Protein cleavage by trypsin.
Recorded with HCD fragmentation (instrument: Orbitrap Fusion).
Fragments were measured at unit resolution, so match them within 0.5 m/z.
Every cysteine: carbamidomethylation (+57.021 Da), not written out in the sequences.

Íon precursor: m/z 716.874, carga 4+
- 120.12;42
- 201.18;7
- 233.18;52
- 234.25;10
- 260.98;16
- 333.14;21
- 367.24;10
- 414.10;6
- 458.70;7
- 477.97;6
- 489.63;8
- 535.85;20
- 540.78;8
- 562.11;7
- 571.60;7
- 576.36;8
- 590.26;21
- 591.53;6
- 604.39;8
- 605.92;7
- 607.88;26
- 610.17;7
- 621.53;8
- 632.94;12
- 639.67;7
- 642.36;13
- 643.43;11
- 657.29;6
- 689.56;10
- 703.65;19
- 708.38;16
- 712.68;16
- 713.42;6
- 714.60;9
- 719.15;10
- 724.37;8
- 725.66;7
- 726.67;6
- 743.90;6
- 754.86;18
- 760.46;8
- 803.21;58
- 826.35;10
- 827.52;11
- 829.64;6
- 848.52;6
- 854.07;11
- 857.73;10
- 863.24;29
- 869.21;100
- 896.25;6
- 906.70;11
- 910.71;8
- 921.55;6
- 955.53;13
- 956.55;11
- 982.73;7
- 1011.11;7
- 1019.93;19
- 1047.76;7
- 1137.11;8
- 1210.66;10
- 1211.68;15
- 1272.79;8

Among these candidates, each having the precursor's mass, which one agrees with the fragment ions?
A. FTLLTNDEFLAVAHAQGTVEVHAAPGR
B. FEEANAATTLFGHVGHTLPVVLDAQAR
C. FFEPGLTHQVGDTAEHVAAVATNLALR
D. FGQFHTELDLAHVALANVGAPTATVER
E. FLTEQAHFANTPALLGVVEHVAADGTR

E.

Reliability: near certain
Peak identities: immonium F = 120.12 | a2 = 233.18 | b2 = 260.98 | y3 = 333.14 | y16+++ = 535.85 | y6 = 590.26 | y12++ = 605.92 | y7 = 689.56 | prec-H2O++++ = 712.68 | y14++ = 719.15 | y15++ = 754.86 | y16++ = 803.21 | y8 = 826.35 | b7 = 827.52 | y25+++ = 869.21 | y18++ = 910.71 | y9 or b18++ = 955.53 | b19++ or y20++ = 1019.93 | y12 = 1210.66